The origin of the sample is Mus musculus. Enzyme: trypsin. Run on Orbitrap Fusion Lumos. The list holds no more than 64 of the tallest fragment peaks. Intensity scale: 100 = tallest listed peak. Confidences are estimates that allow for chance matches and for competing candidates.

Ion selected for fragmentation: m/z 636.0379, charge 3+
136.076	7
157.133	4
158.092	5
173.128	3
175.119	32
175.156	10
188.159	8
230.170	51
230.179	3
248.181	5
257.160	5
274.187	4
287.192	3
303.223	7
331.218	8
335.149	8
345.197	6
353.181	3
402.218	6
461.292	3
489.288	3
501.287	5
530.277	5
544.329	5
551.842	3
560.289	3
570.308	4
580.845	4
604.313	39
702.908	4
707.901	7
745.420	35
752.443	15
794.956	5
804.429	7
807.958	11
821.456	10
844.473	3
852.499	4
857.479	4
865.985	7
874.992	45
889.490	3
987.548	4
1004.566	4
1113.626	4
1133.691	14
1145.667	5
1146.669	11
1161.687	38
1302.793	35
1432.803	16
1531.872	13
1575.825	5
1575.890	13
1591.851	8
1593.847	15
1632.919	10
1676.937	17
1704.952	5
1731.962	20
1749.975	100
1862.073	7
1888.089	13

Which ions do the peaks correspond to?
175.119 is y1 +R, 274.187 is y2 +V, 745.420 is y7, 551.842 is y8 2+ +K[TMT6plex], 1302.793 is y10 +LS, 1575.890 is y13 +GTD, 331.218 is b1 +[TMT6plex]-T, 489.288 is b3 +GT, 604.313 is b4 +D, 804.429 is b6 +LS, 1161.687 is b7 +K[TMT6plex], 1432.803 is b10 +PSS, 1531.872 is b11 +V, 1632.919 is b12 +T, 158.092 is y1-NH3, 257.160 is y2-NH3, 707.901 is b10-H2O 2+, 807.958 is b12-H2O 2+, 303.223 is a1, 461.292 is a3, 1133.691 is a7, 230.170 is intact tag

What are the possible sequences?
{"[TMT6plex]-TGTDLSK[TMT6plex]PSSVTVR": "confident"}

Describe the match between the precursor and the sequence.
Using the theoretical m/z of 636.0385, one obtains an error of -1.0 ppm.

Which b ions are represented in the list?
b1, b3, b4, b6, b7, b10, b11 and b12.

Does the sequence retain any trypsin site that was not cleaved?
None present.

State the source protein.
FRAS1-related extracellular matrix protein 2 (Frem2, Q6NVD0), residues 2022 to 2035.